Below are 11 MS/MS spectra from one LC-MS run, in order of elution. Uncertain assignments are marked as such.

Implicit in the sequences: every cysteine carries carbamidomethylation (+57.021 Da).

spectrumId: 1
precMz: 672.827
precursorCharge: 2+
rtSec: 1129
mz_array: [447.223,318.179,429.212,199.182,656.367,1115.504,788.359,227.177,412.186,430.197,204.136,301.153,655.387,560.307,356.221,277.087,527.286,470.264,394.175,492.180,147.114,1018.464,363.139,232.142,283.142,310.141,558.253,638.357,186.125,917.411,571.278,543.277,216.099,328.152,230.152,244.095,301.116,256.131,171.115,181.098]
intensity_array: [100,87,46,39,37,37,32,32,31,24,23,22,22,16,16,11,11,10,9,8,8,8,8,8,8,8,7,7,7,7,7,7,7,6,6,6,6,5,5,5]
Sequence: TKPTEPETNDGR
Probability: 0.90
Also possible: none close
Labelled peaks:
232.142  y2
788.359  y7
917.411  y8
1018.464  y9
1115.504  y10
558.253  y10(2+)
230.152  b2

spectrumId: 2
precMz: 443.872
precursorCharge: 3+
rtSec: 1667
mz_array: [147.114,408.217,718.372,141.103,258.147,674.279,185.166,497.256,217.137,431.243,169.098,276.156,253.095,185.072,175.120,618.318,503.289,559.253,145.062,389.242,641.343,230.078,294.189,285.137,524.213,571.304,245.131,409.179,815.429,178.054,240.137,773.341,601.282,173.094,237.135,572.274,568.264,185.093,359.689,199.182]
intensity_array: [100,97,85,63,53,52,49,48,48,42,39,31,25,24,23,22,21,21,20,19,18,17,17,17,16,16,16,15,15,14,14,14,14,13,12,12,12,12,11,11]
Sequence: DGVHDTSDNLEK
Probability: 0.99
Also possible: none close
Labelled peaks:
147.114  y1
276.156  y2
389.242  y3
503.289  y4
618.318  y5
409.179  b4
524.213  b5
258.147  y2-H2O
601.282  y5-NH3
145.062  a2

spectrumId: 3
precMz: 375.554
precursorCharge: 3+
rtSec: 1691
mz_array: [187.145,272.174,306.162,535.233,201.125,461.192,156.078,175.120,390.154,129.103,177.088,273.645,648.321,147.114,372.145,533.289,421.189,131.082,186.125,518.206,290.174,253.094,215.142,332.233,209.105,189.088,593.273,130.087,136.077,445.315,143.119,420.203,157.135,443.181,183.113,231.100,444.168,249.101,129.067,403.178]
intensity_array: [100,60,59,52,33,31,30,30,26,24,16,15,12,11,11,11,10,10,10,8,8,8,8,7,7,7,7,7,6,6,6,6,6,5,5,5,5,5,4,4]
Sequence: QHATIEIGKK
Probability: 0.90
Also possible: none close
Labelled peaks:
147.114  y1
332.233  y3
445.315  y4
129.103  y1-H2O
130.087  y1-NH3
249.101  b2-NH3
420.203  b4-H2O
421.189  b4-NH3
533.289  b5-H2O

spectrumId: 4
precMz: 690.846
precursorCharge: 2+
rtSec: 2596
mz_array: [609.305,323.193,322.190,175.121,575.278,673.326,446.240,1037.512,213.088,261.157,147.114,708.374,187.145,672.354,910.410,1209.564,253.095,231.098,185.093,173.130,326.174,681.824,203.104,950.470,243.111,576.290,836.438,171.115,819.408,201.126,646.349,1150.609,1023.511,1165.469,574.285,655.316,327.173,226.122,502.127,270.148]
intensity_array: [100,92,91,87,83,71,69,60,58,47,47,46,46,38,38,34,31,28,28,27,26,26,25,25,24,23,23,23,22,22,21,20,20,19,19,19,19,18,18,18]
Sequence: ETLSNQVYGQNK
Probability: 0.99
Also possible: none close
Labelled peaks:
147.114  y1
261.157  y2
446.240  y4
609.305  y5
708.374  y6
836.438  y7
950.470  y8
1037.512  y9
1150.609  y10
231.098  b2
673.326  b6
819.408  y7-NH3
213.088  b2-H2O
326.174  b3-H2O
655.316  b6-H2O
203.104  a2
173.130  int LS-CO
201.126  int LS
243.111  int NQ

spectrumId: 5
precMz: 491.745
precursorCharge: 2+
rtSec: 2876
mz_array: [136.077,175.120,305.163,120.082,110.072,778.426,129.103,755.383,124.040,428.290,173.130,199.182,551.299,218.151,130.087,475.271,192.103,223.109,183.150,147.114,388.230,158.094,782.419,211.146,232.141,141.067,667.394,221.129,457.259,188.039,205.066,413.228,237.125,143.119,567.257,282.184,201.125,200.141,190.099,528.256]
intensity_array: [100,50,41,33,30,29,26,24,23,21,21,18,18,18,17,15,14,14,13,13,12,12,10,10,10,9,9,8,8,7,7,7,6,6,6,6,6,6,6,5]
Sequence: GM[+15.9949]GGLYGVGR
Probability: 0.99
Also possible: none close
Labelled peaks:
175.120  y1
232.141  y2
388.230  y4
551.299  y5
778.426  y8
205.066  b2
158.094  y1-NH3
141.067  b2-CH4SO
136.077  imm(Y)

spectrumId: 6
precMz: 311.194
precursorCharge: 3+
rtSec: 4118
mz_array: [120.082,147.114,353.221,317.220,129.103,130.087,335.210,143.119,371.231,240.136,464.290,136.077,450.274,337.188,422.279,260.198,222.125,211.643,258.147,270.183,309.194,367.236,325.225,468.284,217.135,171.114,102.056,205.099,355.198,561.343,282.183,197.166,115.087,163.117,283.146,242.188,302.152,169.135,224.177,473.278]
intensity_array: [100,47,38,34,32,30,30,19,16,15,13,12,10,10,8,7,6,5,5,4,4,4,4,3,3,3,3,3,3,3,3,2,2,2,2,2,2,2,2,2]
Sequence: EKLPFGLK
Probability: 0.99
Also possible: none close
Labelled peaks:
147.114  y1
260.198  y2
317.220  y3
464.290  y4
561.343  y5
258.147  b2
371.231  b3
468.284  b4
129.103  y1-H2O
130.087  y1-NH3
242.188  y2-H2O
240.136  b2-H2O
353.221  b3-H2O
450.274  b4-H2O
102.056  a1
143.119  int GL-CO
171.114  int GL
205.099  int FG
302.152  int PFG
120.082  imm(F)

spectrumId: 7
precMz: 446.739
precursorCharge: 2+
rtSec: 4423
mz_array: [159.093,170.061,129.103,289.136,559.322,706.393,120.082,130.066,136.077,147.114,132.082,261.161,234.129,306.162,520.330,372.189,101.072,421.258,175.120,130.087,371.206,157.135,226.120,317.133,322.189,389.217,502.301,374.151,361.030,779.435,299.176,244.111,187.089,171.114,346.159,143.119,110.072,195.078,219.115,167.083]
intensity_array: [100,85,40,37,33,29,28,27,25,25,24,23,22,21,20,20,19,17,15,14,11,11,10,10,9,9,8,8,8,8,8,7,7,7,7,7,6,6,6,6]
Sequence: WFGLQNK
Probability: 0.99
Also possible: none close
Labelled peaks:
147.114  y1
389.217  y3
502.301  y4
559.322  y5
706.393  y6
129.103  y1-H2O
130.087  y1-NH3
371.206  y3-H2O
372.189  y3-NH3
306.162  a2
101.072  imm(Q)
120.082  imm(F)
159.093  imm(W)

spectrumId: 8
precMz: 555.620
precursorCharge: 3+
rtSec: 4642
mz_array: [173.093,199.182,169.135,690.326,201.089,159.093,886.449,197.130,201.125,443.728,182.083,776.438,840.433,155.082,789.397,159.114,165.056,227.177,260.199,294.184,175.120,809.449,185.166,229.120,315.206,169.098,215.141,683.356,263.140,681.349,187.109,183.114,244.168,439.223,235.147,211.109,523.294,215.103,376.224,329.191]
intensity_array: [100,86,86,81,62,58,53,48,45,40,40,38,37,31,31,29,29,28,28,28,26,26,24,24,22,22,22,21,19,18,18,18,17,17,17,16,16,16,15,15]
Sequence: AEVDLDNVKLEYEK
Probability: 0.90
Also possible: none close
Labelled peaks:
439.223  y3
681.349  y5
809.449  y6
683.356  y11(2+)
201.089  b2
211.109  y3-H2O(2+)
173.093  a2

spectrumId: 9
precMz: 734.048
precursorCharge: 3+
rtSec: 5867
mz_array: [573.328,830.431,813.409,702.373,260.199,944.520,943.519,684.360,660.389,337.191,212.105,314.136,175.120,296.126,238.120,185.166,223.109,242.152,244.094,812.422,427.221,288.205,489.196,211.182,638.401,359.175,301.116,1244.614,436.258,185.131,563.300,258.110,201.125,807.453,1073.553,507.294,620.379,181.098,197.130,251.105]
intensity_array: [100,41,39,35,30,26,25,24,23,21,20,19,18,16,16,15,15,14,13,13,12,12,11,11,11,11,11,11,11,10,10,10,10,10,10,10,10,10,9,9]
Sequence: VGPTVALMSTGNELQEPSELK
Probability: 0.90
Also possible: none close
Labelled peaks:
260.199  y2
573.328  y5
702.373  y6
830.431  y7
943.519  y8
684.360  y6-H2O
812.422  y7-H2O
813.409  y7-NH3
337.191  b4-H2O
436.258  b5-H2O
507.294  b6-H2O
620.379  b7-H2O
185.131  int AL
201.125  int TV
242.152  int LQ
244.094  int NE
258.110  int QE
296.126  int EPS-H2O
301.116  int GNE
314.136  int EPS
427.221  int PSEL
944.520  y8 isotope

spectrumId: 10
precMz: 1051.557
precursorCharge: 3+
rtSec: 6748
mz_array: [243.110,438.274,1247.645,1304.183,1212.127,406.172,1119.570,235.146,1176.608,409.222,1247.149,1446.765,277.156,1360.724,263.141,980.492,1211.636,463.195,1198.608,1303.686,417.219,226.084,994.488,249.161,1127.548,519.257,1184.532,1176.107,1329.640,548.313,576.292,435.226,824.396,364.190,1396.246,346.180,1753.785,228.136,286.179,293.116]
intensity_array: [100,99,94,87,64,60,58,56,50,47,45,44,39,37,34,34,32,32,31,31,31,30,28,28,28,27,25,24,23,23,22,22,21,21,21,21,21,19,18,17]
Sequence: YVTALLAALHLANVTSLQQQQQADREDR
Probability: 0.60
Also possible: other, probability 0.40
Labelled peaks:
263.141  b2
364.190  b3
435.226  b4
548.313  b5
346.180  b3-H2O
417.219  b4-H2O
235.146  a2

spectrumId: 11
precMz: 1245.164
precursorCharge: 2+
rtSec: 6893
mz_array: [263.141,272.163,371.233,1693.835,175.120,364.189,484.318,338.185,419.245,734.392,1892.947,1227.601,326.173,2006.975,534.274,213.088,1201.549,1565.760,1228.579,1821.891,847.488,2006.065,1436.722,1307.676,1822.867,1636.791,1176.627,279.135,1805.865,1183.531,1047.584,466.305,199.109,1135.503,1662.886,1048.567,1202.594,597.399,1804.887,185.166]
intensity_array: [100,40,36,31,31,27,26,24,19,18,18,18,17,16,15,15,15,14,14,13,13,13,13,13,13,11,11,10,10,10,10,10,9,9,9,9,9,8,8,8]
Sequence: SALVILAQGAEEMETVITVDMLR
Probability: 0.99
Also possible: none close
Labelled peaks:
175.120  y1
419.245  y3
534.274  y4
734.392  y6
847.488  y7
1047.584  y9
1176.627  y10
1307.676  y11
1436.722  y12
1565.760  y13
1636.791  y14
1693.835  y15
1821.891  y16
1892.947  y17
272.163  b3
371.233  b4
484.318  b5
597.399  b6
1804.887  y16-NH3
466.305  b5-H2O

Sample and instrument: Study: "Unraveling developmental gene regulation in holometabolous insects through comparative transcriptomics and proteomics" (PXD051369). Sample from Bombyx mori. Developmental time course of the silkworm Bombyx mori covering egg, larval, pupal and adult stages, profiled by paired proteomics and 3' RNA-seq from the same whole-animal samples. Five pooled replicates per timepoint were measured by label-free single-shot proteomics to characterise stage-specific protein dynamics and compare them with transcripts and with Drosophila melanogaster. Sample details: material: whole animal; time: egg, freshly laid (white); stage: egg. The peptides come from proteins digested with trypsin. Instrument: Orbitrap Exploris 480, HCD.